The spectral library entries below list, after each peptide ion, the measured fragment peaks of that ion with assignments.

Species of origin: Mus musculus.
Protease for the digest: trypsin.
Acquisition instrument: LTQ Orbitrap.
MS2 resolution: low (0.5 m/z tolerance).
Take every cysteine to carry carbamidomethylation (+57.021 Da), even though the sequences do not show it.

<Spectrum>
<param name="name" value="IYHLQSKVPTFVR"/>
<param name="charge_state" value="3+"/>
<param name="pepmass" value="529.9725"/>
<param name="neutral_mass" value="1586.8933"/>
<msms>
  <ion mz="249.1" intensity="4"/>
  <ion mz="277.2" intensity="3" ann="b2"/>
  <ion mz="310.3" intensity="30" ann="y5 2+"/>
  <ion mz="310.9" intensity="8"/>
  <ion mz="338.5" intensity="5"/>
  <ion mz="347.6" intensity="9"/>
  <ion mz="360.0" intensity="6"/>
  <ion mz="414.3" intensity="10" ann="b3"/>
  <ion mz="421.3" intensity="8" ann="y3"/>
  <ion mz="426.6" intensity="3"/>
  <ion mz="432.3" intensity="8"/>
  <ion mz="436.0" intensity="12" ann="b7 2+"/>
  <ion mz="438.2" intensity="35" ann="y11 3+"/>
  <ion mz="467.8" intensity="6"/>
  <ion mz="471.7" intensity="21"/>
  <ion mz="476.4" intensity="13" ann="b8-H2O 2+"/>
  <ion mz="477.1" intensity="7"/>
  <ion mz="485.3" intensity="79" ann="b8 2+"/>
  <ion mz="486.1" intensity="34"/>
  <ion mz="492.5" intensity="8" ann="y12 3+"/>
  <ion mz="499.1" intensity="4"/>
  <ion mz="500.4" intensity="5"/>
  <ion mz="507.3" intensity="7"/>
  <ion mz="508.0" intensity="6"/>
  <ion mz="509.7" intensity="4"/>
  <ion mz="511.5" intensity="7"/>
  <ion mz="512.3" intensity="6"/>
  <ion mz="513.3" intensity="5"/>
  <ion mz="514.2" intensity="4"/>
  <ion mz="515.1" intensity="5"/>
  <ion mz="517.3" intensity="9"/>
  <ion mz="518.5" intensity="15"/>
  <ion mz="520.7" intensity="18"/>
  <ion mz="521.6" intensity="7"/>
  <ion mz="522.6" intensity="15"/>
  <ion mz="556.7" intensity="3"/>
  <ion mz="587.8" intensity="13" ann="y10 2+"/>
  <ion mz="588.6" intensity="10"/>
  <ion mz="601.4" intensity="5" ann="y5-H2O"/>
  <ion mz="613.3" intensity="4"/>
  <ion mz="614.2" intensity="3"/>
  <ion mz="619.5" intensity="100" ann="y5"/>
  <ion mz="620.5" intensity="24" ann="y5 13C"/>
  <ion mz="630.3" intensity="3"/>
  <ion mz="631.7" intensity="3"/>
  <ion mz="647.4" intensity="4"/>
  <ion mz="655.5" intensity="6" ann="b5"/>
  <ion mz="656.5" intensity="38" ann="y11 2+"/>
  <ion mz="657.2" intensity="23"/>
  <ion mz="670.4" intensity="6"/>
  <ion mz="671.2" intensity="6"/>
  <ion mz="675.5" intensity="4"/>
  <ion mz="693.4" intensity="3"/>
  <ion mz="718.5" intensity="7" ann="y6"/>
  <ion mz="720.5" intensity="4"/>
  <ion mz="738.0" intensity="5" ann="y12 2+"/>
  <ion mz="738.7" intensity="5"/>
  <ion mz="742.3" intensity="4" ann="b6"/>
  <ion mz="759.5" intensity="3"/>
  <ion mz="870.4" intensity="12" ann="b7"/>
  <ion mz="871.7" intensity="5"/>
  <ion mz="951.5" intensity="7"/>
  <ion mz="969.6" intensity="13" ann="b8"/>
  <ion mz="970.7" intensity="5" ann="b8 13C"/>
</msms>
</Spectrum>
Confidence: 99%

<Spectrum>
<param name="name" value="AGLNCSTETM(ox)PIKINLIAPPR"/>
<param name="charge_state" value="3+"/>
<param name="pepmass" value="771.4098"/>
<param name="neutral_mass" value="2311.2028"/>
<msms>
  <ion mz="369.3" intensity="65" ann="y3"/>
  <ion mz="440.3" intensity="49" ann="y4"/>
  <ion mz="511.6" intensity="27" ann="y9 2+"/>
  <ion mz="513.5" intensity="14"/>
  <ion mz="553.4" intensity="61" ann="y5"/>
  <ion mz="554.6" intensity="16"/>
  <ion mz="586.0" intensity="18"/>
  <ion mz="616.7" intensity="39" ann="y11 2+"/>
  <ion mz="660.5" intensity="21"/>
  <ion mz="666.4" intensity="25" ann="y6"/>
  <ion mz="690.9" intensity="18"/>
  <ion mz="728.8" intensity="14"/>
  <ion mz="729.5" intensity="17"/>
  <ion mz="732.8" intensity="17"/>
  <ion mz="740.5" intensity="28" ann="y13 2+"/>
  <ion mz="741.1" intensity="34"/>
  <ion mz="741.9" intensity="20"/>
  <ion mz="744.3" intensity="27"/>
  <ion mz="745.2" intensity="18"/>
  <ion mz="746.0" intensity="14"/>
  <ion mz="750.1" intensity="91"/>
  <ion mz="750.8" intensity="69"/>
  <ion mz="751.7" intensity="15"/>
  <ion mz="752.8" intensity="18"/>
  <ion mz="754.3" intensity="20"/>
  <ion mz="756.4" intensity="16"/>
  <ion mz="757.8" intensity="14"/>
  <ion mz="758.7" intensity="15"/>
  <ion mz="760.1" intensity="63"/>
  <ion mz="761.3" intensity="14"/>
  <ion mz="762.3" intensity="32"/>
  <ion mz="763.6" intensity="60"/>
  <ion mz="780.4" intensity="20" ann="y7"/>
  <ion mz="799.7" intensity="16"/>
  <ion mz="805.2" intensity="35" ann="y14 2+"/>
  <ion mz="815.8" intensity="16"/>
  <ion mz="855.8" intensity="45" ann="y15 2+"/>
  <ion mz="863.7" intensity="18"/>
  <ion mz="871.8" intensity="16"/>
  <ion mz="872.7" intensity="25"/>
  <ion mz="880.3" intensity="20"/>
  <ion mz="880.9" intensity="25" ann="b16 2+"/>
  <ion mz="899.0" intensity="67" ann="y16 2+"/>
  <ion mz="899.9" intensity="75"/>
  <ion mz="912.4" intensity="16"/>
  <ion mz="928.4" intensity="18"/>
  <ion mz="929.3" intensity="14"/>
  <ion mz="936.9" intensity="25" ann="b17 2+"/>
  <ion mz="937.7" intensity="31"/>
  <ion mz="963.5" intensity="16" ann="b18-H2O 2+"/>
  <ion mz="964.3" intensity="23"/>
  <ion mz="970.4" intensity="18"/>
  <ion mz="972.5" intensity="100" ann="b18 2+"/>
  <ion mz="973.4" intensity="81"/>
  <ion mz="979.4" intensity="94" ann="y17 2+"/>
  <ion mz="980.1" intensity="18"/>
  <ion mz="1025.6" intensity="20"/>
  <ion mz="1027.9" intensity="19"/>
  <ion mz="1036.0" intensity="35" ann="y18 2+"/>
  <ion mz="1036.7" intensity="62"/>
  <ion mz="1064.4" intensity="14"/>
  <ion mz="1081.5" intensity="19" ann="b10"/>
  <ion mz="1291.6" intensity="20" ann="b12"/>
  <ion mz="1368.7" intensity="20"/>
</msms>
</Spectrum>
Confidence: 99%